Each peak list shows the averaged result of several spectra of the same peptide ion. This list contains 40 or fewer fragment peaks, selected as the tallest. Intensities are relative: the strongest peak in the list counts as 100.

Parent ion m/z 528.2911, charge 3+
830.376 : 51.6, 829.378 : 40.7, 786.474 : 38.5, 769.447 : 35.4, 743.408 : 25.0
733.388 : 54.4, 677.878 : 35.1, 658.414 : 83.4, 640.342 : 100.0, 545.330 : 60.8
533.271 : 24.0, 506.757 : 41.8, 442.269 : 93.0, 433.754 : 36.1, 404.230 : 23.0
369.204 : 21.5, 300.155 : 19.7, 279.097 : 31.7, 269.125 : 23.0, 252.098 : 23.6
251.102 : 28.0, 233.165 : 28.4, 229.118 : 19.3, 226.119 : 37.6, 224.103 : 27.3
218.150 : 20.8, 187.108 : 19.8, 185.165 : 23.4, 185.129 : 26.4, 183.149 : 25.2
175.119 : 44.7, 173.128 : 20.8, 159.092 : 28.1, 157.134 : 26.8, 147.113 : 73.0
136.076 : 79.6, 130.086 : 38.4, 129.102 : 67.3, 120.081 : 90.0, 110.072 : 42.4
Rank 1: DISRPAPITVEWAK (0.99)
Modifications: none
Calculated mass: 1581.8515 Da
Intensity explained: 31%
Residues whose order the peaks leave open: D1-I2, S3-A6, T9-V10
Peak labels: 640.342 -> b6, 147.113 -> y1, 129.102 -> y1-H2O, 733.388 -> y6, 130.086 -> y1-NH3, 677.878 -> y12++, 159.092 -> W immonium, 533.271 -> y4, 404.230 -> y3, 369.204 -> b7++, 218.150 -> y2, 229.118 -> b2

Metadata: organism=Escherichia coli. For these spectra the fragmentation method was HCD.